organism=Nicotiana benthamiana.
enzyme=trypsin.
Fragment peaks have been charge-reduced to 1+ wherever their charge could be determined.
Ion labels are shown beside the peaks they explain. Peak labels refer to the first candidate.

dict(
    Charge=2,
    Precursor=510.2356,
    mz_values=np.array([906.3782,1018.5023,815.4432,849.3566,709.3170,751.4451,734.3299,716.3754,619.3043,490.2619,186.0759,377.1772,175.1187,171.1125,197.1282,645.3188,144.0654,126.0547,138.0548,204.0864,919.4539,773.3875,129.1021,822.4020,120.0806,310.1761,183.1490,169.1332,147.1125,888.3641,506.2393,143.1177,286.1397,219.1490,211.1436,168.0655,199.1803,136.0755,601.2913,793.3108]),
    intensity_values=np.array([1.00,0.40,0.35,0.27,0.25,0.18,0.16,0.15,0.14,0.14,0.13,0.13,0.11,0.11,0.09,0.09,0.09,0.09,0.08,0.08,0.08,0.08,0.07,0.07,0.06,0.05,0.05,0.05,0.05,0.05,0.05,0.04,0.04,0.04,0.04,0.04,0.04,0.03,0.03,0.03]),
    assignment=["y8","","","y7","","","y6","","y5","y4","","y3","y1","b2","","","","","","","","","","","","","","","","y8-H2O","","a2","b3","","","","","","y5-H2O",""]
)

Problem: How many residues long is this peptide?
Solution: Peptide length = 9 residues.

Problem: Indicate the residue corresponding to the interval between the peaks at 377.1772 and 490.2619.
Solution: It works out to 113.0847, which fits leucine or isoleucine (L/I) (residue mass 113.0841).

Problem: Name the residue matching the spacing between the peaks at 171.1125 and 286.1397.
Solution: Gap: 115.0272 | Match: aspartate (D) | Residue mass: 115.0269

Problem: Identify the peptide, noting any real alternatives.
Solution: IGDDEISDR
P(correct): 0.99
Also possible: none close

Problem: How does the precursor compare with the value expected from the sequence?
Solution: The calculated m/z is 510.2356, so the error is -0.1 ppm.

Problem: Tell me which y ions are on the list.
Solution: y1, y3, y4, y5, y6, y7 and y8.

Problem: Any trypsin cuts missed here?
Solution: None.

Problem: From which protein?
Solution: Cyclin-T1-4-like (LOC104223956, A0A1U7W5B0, Nicotiana sylvestris), residues 364 to 372; number of other genes with the same peptide: 2.